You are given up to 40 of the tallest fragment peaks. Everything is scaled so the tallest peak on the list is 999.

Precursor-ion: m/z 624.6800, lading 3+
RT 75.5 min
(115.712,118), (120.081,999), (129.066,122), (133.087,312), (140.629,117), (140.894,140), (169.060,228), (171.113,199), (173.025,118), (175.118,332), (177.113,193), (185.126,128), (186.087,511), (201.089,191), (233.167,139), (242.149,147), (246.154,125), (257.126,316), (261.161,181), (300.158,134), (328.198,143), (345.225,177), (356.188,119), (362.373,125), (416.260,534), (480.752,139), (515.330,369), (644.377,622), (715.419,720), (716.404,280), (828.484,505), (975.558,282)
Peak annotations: 175.118 y1 | 246.154 y2 | 345.225 y3 | 416.260 y4 | 515.330 y5 | 644.377 y6 | 715.419 y7 | 828.484 y8 | 975.558 y9 | 186.087 b2 | 257.126 b3 | 356.188 b4 | 328.198 y3-NH3 | 169.060 b2-NH3 | 171.113 AV internal | 242.149 AVA internal | 261.161 LF internal | 120.081 Imm-F
Possible peptides:
1) GQAVEEAVLFLAEVAVAR - 99%
PTMs: none
Precursor mass error: +1.6 ppm
Matched intensity: 74%
Cleavages seen: 12 of 17
From protein: ATP synthase subunit b-delta (atpFH, P9WPV3)
Residues: 355-372

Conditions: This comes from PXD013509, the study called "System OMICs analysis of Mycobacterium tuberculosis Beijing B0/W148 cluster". The analysed material came from Mycobacterium tuberculosis. For digestion, trypsin was used. Run on Q Exactive.